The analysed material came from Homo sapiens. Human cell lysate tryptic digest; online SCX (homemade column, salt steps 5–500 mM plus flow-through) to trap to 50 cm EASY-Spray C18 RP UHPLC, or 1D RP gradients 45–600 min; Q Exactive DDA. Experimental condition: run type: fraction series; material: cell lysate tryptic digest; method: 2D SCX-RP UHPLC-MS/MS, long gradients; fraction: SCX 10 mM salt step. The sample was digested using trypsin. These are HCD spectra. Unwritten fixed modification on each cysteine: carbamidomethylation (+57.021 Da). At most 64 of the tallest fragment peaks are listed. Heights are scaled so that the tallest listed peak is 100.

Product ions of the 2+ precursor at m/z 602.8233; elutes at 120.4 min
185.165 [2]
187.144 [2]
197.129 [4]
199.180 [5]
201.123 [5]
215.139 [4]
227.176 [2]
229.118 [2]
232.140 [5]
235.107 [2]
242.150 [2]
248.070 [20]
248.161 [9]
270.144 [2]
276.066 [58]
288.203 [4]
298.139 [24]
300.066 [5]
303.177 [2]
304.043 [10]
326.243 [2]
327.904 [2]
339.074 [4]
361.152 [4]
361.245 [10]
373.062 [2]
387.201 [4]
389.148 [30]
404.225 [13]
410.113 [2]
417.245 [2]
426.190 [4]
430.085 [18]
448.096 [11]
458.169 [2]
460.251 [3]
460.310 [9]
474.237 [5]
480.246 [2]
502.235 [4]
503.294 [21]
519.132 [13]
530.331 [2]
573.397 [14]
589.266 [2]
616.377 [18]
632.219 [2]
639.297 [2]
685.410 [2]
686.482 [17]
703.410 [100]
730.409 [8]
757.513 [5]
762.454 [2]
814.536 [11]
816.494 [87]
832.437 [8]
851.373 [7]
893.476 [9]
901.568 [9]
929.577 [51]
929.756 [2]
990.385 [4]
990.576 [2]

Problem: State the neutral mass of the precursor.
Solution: It is 1203.632 Da, since (m/z − 1.00728) × 2 gives that value.

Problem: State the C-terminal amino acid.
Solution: Arginine (R).

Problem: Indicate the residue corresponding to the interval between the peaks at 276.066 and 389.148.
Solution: The gap comes to 113.082. The residue that fits is leucine or isoleucine (L/I), residue mass 113.084.

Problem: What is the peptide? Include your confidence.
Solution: N[+0.9840]CIISLVTQR (prob. 99%)

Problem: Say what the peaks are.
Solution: II-CO internal 199.180, IS internal 201.123, II internal 227.176, a2 248.070, b2 276.066, y2 303.177, a3 361.152, y3-NH3 387.201, b3 389.148, y3 404.225, a4 474.237, b4 502.235, y4 503.294, b5 589.266, y5 616.377, y6 703.410, y7 816.494, y8 929.577

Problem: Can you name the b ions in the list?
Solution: b2, b3, b4 and b5.

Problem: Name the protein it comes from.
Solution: Exosome complex component RRP4 (EXOSC2, Q13868), residues 239 to 248.

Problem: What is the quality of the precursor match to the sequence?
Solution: The mass error is +3.2 ppm, as the calculated m/z is 602.8214.

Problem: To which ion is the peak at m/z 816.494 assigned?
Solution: The ion y7 gives the peak at m/z 816.494; it corresponds to the last 7 residues (ISLVTQR), charge 1+.